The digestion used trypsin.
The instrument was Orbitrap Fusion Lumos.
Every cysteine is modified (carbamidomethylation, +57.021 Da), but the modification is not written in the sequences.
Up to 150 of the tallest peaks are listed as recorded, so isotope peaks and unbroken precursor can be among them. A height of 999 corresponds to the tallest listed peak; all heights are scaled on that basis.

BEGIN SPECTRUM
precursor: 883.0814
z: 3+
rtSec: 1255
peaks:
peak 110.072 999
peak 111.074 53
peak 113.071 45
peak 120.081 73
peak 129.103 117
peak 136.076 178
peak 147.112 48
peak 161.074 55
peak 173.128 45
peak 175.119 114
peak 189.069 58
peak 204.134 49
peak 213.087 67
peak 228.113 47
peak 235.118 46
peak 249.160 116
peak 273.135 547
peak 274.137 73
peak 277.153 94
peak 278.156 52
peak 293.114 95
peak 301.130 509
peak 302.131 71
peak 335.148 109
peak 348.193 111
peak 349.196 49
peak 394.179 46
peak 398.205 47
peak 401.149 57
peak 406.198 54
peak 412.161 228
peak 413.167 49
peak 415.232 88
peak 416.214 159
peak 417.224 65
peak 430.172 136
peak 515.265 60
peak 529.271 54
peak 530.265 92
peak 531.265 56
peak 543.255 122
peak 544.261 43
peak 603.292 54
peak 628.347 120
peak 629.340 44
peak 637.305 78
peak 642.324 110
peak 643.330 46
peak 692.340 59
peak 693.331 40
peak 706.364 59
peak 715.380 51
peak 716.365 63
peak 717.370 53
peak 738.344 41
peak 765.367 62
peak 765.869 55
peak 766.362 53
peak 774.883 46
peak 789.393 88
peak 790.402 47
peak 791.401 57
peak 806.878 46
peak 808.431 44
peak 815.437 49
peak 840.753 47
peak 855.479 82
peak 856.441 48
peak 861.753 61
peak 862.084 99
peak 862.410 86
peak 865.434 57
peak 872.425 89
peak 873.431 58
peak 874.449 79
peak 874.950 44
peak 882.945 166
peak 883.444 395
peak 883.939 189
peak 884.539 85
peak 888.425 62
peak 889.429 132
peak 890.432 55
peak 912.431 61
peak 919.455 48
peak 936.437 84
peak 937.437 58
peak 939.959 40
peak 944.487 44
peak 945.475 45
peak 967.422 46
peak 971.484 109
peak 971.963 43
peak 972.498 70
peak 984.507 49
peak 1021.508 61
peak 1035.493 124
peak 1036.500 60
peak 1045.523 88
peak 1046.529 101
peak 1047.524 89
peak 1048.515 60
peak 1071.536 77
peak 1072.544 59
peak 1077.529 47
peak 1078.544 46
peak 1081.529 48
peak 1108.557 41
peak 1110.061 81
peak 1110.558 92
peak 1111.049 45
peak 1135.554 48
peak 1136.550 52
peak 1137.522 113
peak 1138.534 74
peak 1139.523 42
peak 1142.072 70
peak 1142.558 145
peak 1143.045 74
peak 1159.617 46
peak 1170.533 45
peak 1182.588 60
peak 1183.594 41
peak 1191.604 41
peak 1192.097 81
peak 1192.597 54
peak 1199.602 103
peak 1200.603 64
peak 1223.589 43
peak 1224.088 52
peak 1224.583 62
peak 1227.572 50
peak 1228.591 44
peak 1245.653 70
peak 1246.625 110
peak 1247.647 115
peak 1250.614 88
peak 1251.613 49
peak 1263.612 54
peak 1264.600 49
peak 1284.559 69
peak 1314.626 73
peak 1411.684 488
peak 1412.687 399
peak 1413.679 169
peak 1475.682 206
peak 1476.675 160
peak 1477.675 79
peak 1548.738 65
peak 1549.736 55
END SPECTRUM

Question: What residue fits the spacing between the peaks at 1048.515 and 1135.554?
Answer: The observed gap, 87.039, agrees with the residue mass of serine (S), 87.032.

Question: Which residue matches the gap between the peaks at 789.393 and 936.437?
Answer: It works out to 147.044, which fits methionine (M) with oxidation (residue mass 147.035).

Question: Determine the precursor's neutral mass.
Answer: 2646.222 Da, calculated as (m/z − 1.00728) × 3.

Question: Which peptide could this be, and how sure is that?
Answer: {"HYEIVFM[Oxidation]VHPDQSEQVAGM[Oxidation]IER": "high"}

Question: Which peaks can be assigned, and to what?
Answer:
110.072: imm. H
111.074: imm. H iso1
120.081: imm. F
136.076: imm. Y
175.119: y_1
273.135: a_2
274.137: a_2 iso1
301.130: b_2
302.131: b_2 iso1
394.179: VFM[Oxidation] internal
406.198: YEI internal
412.161: b_3-H2O
413.167: b_3-H2O iso1
430.172: b_3
515.265: a_4
543.255: b_4
544.261: b_4 iso1
603.292: y_5-H2O
642.324: b_5
643.330: b_5 iso1
692.340: y_6
738.344: y_13++
789.393: b_6
790.402: b_6 iso1
791.401: y_7
806.878: y_14++
861.753: precursor-CH4SO+++
862.084: precursor-CH4SO+++ iso1
872.425: b_7-CH4SO
873.431: b_7-CH4SO iso1
919.455: y_8
936.437: b_7
937.437: b_7 iso1
984.507: y_9-CH4SO
1035.493: b_8
1036.500: b_8 iso1
1048.515: y_9
1108.557: b_9-CH4SO
1135.554: y_10
1136.550: y_10 iso1
1199.602: y_11-CH4SO
1200.603: y_11-CH4SO iso1
1263.612: y_11
1314.626: y_12-CH4SO
1411.684: y_13-CH4SO
1412.687: y_13-CH4SO iso1
1413.679: y_13-CH4SO iso2
1475.682: y_13
1476.675: y_13 iso1
1477.675: y_13 iso2
1548.738: y_14-CH4SO
1549.736: y_14-CH4SO iso1